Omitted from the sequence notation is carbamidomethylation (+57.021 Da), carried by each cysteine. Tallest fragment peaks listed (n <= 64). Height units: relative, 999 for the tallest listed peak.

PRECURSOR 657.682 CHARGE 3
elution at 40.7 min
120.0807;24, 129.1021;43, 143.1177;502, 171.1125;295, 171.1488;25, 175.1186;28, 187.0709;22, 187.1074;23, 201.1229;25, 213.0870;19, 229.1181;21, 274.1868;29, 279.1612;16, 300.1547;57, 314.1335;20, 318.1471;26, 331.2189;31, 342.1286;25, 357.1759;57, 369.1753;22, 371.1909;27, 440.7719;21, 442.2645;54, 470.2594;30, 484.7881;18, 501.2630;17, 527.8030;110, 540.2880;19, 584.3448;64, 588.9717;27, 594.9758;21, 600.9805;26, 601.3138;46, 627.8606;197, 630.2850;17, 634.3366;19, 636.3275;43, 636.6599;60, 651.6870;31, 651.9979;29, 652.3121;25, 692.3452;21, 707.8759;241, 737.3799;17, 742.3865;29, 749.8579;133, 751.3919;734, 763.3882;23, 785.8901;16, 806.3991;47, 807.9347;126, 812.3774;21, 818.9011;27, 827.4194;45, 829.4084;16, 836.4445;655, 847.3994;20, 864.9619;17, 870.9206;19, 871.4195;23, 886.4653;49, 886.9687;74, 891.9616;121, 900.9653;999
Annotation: a2 (143.1177), b2 (171.1125), y1 (175.1186), internal EG (187.0709), internal LS (201.1229), internal VE (229.1181), y4²⁺ (279.1612), b3 (300.1547), y2 (331.2189), b4 (357.1759), y7²⁺ (440.7719), a5 (442.2645), b5 (470.2594), y9²⁺ (527.8030), y4-NH3 (540.2880), y10²⁺ (584.3448), y16³⁺ (600.9805), y16³⁺ M+1 (601.3138), y11²⁺ (627.8606), y12²⁺ (707.8759), y13-H2O²⁺ (742.3865), y13²⁺ (751.3919), y14²⁺ (807.9347), y15²⁺ (836.4445), y16-H2O²⁺ (891.9616), y16²⁺ (900.9653)
Leading candidate: AVEGLSCSISSPLLPERR, 99%
Chemical formula: C83H143N25O28S | Monoisotopic mass: 1970.0255 Da | Order not shown by the fragments: A1-V2, P12-L14, P15-E16

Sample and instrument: The experiment used HCD for fragmentation. Sample: chemically synthesised peptides.